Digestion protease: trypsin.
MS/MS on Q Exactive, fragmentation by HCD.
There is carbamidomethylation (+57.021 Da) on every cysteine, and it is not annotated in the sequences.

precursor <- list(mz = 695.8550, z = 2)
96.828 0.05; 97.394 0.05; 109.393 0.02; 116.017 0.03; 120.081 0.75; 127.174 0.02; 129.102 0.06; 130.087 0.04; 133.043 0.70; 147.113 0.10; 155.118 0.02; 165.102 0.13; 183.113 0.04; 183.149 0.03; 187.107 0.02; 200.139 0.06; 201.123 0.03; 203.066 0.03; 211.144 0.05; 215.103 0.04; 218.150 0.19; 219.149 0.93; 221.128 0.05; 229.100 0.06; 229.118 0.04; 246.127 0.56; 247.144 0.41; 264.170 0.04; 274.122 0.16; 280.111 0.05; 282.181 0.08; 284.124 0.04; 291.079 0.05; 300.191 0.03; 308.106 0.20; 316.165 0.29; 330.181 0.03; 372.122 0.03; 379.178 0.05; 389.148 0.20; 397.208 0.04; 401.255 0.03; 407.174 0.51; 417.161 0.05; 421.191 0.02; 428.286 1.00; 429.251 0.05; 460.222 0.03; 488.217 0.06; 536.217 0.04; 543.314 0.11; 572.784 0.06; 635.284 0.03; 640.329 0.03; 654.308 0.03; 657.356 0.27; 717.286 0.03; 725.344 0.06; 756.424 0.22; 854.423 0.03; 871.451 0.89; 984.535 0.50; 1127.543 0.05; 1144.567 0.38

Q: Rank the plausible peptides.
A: VFCIDVNDPLAK
Estimated confidence: very strong, 99%

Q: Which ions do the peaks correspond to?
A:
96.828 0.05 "n/a"; 97.394 0.05 "n/a"; 109.393 0.02 "n/a"; 116.017 0.03 "n/a"; 120.081 0.75 "immonium F"; 127.174 0.02 "n/a"; 129.102 0.06 "y1-H2O"; 130.087 0.04 "y1-NH3"; 133.043 0.70 "immonium C(cam)"; 147.113 0.10 "y1"; 155.118 0.02 "n/a"; 165.102 0.13 "n/a"; 183.113 0.04 "n/a"; 183.149 0.03 "int(PL-CO)"; 187.107 0.02 "int(DV-CO)"; 200.139 0.06 "y2-H2O"; 201.123 0.03 "y2-NH3"; 203.066 0.03 "n/a"; 211.144 0.05 "int(PL)"; 215.103 0.04 "int(DV)"; 218.150 0.19 "y2"; 219.149 0.93 "a2"; 221.128 0.05 "n/a"; 229.100 0.06 "n/a"; 229.118 0.04 "int(ID)"; 246.127 0.56 "int(CI-CO)"; 247.144 0.41 "b2"; 264.170 0.04 "n/a"; 274.122 0.16 "int(CI)"; 280.111 0.05 "int(FC-CO)"; 282.181 0.08 "int(PLA)"; 284.124 0.04 "n/a"; 291.079 0.05 "n/a"; 300.191 0.03 "n/a"; 308.106 0.20 "int(FC)"; 316.165 0.29 "n/a"; 330.181 0.03 "n/a"; 372.122 0.03 "n/a"; 379.178 0.05 "a3"; 389.148 0.20 "int(CID)"; 397.208 0.04 "int(DPLA)"; 401.255 0.03 "n/a"; 407.174 0.51 "b3"; 417.161 0.05 "n/a"; 421.191 0.02 "int(FCI)"; 428.286 1.00 "y4"; 429.251 0.05 "n/a"; 460.222 0.03 "n/a"; 488.217 0.06 "int(CIDV)"; 536.217 0.04 "int(FCID)"; 543.314 0.11 "y5"; 572.784 0.06 "y10++"; 635.284 0.03 "b5"; 640.329 0.03 "y6-NH3"; 654.308 0.03 "n/a"; 657.356 0.27 "y6"; 717.286 0.03 "n/a"; 725.344 0.06 "n/a"; 756.424 0.22 "y7"; 854.423 0.03 "y8-NH3"; 871.451 0.89 "y8"; 984.535 0.50 "y9"; 1127.543 0.05 "y10-NH3"; 1144.567 0.38 "y10"

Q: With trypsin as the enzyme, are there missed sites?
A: None were missed.

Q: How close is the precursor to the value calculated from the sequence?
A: The theoretical m/z is 695.8554, which gives an error of -0.6 ppm.

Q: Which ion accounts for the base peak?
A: The signal at m/z 428.286 corresponds to y4, namely the last 4 residues (PLAK), charge 1+.